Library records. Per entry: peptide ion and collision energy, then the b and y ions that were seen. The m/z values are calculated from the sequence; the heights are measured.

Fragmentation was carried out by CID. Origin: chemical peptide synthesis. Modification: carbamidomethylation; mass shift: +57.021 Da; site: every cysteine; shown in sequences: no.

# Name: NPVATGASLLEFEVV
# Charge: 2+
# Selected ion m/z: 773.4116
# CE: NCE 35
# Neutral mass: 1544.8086
217.155 (11) <y2> | 311.171 (252) <b3> | 346.197 (86) <y3> | 382.208 (276) <b4> | 483.256 (352) <b5>
493.266 (240) <y4> | 611.315 (285) <b7> | 622.308 (451) <y5> | 698.347 (339) <b8> | 735.392 (765) <y6>
811.431 (328) <b9> | 848.476 (56) <y7> | 924.515 (734) <b10> | 935.508 (204) <y8> | 1006.546 (67) <y9>
1053.557 (1000) <b11> | 1063.567 (218) <y10> | 1164.615 (359) <y11> | 1200.626 (266) <b12> | 1235.652 (352) <y12>
1329.668 (977) <b13> | 1428.737 (88) <b14>

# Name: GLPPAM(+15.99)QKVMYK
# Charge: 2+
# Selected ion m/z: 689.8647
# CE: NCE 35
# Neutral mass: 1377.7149
268.166 (4) <b3> | 310.176 (8) <y2> | 365.218 (3) <b4> | 420.226 (2) <b8++> | 436.255 (3) <b5>
441.217 (3) <y3> | 472.241 (3) <y7++> | 507.759 (10) <y8++> | 535.280 (4) <b10++> | 556.286 (27) <y9++>
583.291 (8) <b6> | 604.812 (1000) <y10++> | 616.812 (14) <b11++> | 661.354 (45) <y11++> | 668.380 (24) <y5>
796.439 (2) <y6> | 839.444 (4) <b8> | 938.513 (1) <b9> | 943.474 (6) <y7> | 1014.511 (6) <y8>
1069.553 (5) <b10> | 1111.564 (27) <y9> | 1208.617 (11) <y10> | 1232.617 (19) <b11>

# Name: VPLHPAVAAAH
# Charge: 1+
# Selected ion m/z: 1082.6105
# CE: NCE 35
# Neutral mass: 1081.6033
369.188 (5) <y4> | 447.271 (41) <b4> | 468.257 (16) <y5> | 539.294 (33) <y6> | 544.324 (8) <b5>
615.361 (93) <b6> | 636.346 (332) <y7> | 714.430 (151) <b7> | 773.405 (272) <y8> | 785.467 (165) <b8>
856.504 (329) <b9> | 886.489 (102) <y9> | 927.541 (1000) <b10> | 983.542 (43) <y10>

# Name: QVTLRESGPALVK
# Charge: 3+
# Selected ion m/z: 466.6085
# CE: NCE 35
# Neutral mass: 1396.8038
147.113 (105) <y1> | 180.136 (2) <y3++> | 215.655 (41) <y4++> | 228.134 (115) <b2> | 246.181 (102) <y2>
264.181 (228) <y5++> | 292.692 (120) <y6++> | 299.687 (20) <b5++> | 329.182 (17) <b3> | 336.208 (90) <y7++>
359.265 (71) <y3> | 364.208 (27) <b6++> | 400.729 (82) <y8++> | 430.302 (139) <y4> | 442.266 (33) <b4>
478.780 (741) <y9++> | 520.280 (40) <b10++> | 527.355 (415) <y5> | 535.322 (346) <y10++> | 576.822 (146) <b11++>
584.377 (558) <y6> | 585.846 (1000) <y11++> | 598.367 (9) <b5> | 626.356 (105) <b12++> | 635.380 (115) <y12++>
671.409 (349) <y7> | 727.410 (14) <b6> | 800.451 (49) <y8> | 814.442 (4) <b7>

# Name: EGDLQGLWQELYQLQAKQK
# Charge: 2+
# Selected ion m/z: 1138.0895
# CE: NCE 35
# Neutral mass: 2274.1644
403.266 (35) <y3> | 415.182 (10) <b4> | 474.303 (96) <y4> | 543.241 (25) <b5> | 560.330 (5) <y9++>
600.262 (8) <b6> | 602.362 (126) <y5> | 688.880 (20) <y11++> | 713.346 (92) <b7> | 715.446 (159) <y6>
781.920 (58) <y12++> | 838.462 (25) <y13++> | 843.505 (187) <y7> | 866.973 (223) <y14++> | 899.426 (81) <b8>
931.002 (44) <y15++> | 987.544 (645) <y16++> | 1001.007 (13) <b17++> | 1006.568 (481) <y8> | 1027.484 (86) <b9>
1045.057 (158) <y17++> | 1065.037 (124) <b18++> | 1073.568 (378) <y18++> | 1119.652 (1000) <y9> | 1156.527 (44) <b10>
1248.695 (332) <y10> | 1269.611 (76) <b11> | 1376.753 (322) <y11> | 1432.674 (93) <b12> | 1560.733 (81) <b13>
1562.833 (555) <y12> | 1673.817 (93) <b14> | 1675.917 (96) <y13> | 1732.938 (240) <y14> | 1801.875 (51) <b15>
1860.997 (3) <y15> | 1872.913 (41) <b16> | 1974.081 (3) <y16>

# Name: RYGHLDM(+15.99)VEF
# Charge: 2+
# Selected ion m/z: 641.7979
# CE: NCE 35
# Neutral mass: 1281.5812
295.129 (14) <y2> | 314.172 (1) <b5++> | 320.172 (6) <b2> | 371.685 (22) <b6++> | 377.193 (11) <b3>
394.197 (10) <y3> | 445.203 (166) <b7++> | 453.705 (1) <y7++> | 482.216 (2) <y8++> | 494.737 (229) <b8++>
514.252 (51) <b4> | 541.233 (20) <y4> | 559.258 (1000) <b9++> | 563.747 (1) <y9++> | 627.336 (85) <b5>
656.260 (6) <y5> | 742.363 (59) <b6> | 769.344 (10) <y6> | 889.398 (40) <b7> | 906.403 (7) <y7>
963.424 (7) <y8> | 988.467 (92) <b8> | 1117.510 (11) <b9> | 1126.487 (1) <y9>

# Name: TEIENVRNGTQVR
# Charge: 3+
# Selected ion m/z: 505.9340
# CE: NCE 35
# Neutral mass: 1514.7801
175.119 (4) <y1> | 231.098 (167) <b2> | 252.150 (1) <y4++> | 274.187 (2) <y2> | 337.683 (4) <y6++>
344.182 (19) <b3> | 402.246 (6) <y3> | 415.733 (34) <y7++> | 421.722 (13) <b7++> | 465.267 (16) <y8++>
473.224 (16) <b4> | 478.743 (13) <b8++> | 522.289 (48) <y9++> | 557.778 (3) <b10++> | 560.315 (5) <y5>
586.810 (199) <y10++> | 587.267 (199) <b5> | 621.807 (4) <b11++> | 643.352 (1000) <y11++> | 671.341 (3) <b12++>
674.358 (13) <y6> | 686.336 (8) <b6> | 707.873 (19) <y12++> | 842.437 (2) <b7> | 956.480 (1) <b8>